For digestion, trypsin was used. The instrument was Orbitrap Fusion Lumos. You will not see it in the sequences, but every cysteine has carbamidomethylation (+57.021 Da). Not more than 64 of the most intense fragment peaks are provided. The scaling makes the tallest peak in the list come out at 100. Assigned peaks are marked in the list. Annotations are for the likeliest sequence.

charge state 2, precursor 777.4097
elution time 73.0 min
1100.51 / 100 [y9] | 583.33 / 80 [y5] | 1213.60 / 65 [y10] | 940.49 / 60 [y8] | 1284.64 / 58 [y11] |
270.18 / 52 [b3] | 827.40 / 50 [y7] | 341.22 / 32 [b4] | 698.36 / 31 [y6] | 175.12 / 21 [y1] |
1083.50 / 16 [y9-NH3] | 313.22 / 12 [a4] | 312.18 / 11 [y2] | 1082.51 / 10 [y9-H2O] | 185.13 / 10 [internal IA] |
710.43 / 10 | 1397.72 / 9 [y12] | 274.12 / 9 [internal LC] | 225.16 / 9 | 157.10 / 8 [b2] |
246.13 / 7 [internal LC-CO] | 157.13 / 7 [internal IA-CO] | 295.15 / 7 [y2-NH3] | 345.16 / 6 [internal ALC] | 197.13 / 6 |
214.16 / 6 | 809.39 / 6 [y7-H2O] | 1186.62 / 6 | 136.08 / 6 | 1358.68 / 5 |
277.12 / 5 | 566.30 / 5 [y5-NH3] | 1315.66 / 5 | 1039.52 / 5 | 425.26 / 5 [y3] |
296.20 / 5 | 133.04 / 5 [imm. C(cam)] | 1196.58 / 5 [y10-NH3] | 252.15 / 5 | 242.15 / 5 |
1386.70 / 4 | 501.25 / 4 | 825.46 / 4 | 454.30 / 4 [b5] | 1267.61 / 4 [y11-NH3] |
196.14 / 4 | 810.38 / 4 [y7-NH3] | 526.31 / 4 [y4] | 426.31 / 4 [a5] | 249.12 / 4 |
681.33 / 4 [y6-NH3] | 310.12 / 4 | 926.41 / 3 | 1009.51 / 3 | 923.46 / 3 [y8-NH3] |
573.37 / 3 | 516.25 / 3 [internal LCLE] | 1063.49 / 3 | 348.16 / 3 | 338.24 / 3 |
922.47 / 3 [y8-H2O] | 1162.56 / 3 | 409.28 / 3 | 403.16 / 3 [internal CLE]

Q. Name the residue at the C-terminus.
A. That is arginine (R).

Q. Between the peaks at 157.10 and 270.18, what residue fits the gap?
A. They sit 113.08 apart, and that matches leucine or isoleucine (L/I) (residue mass 113.08).

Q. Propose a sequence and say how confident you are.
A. GVIALCLEDGTIHR
How sure: very strong, 99%
Not ruled out: none found

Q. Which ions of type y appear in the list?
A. y1, y2, y3, y4, y5, y6, y7, y8, y9, y10, y11 and y12.

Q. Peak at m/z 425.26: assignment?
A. You are looking at y3 at m/z 425.26, which corresponds to the last 3 residues (IHR), charge 1+.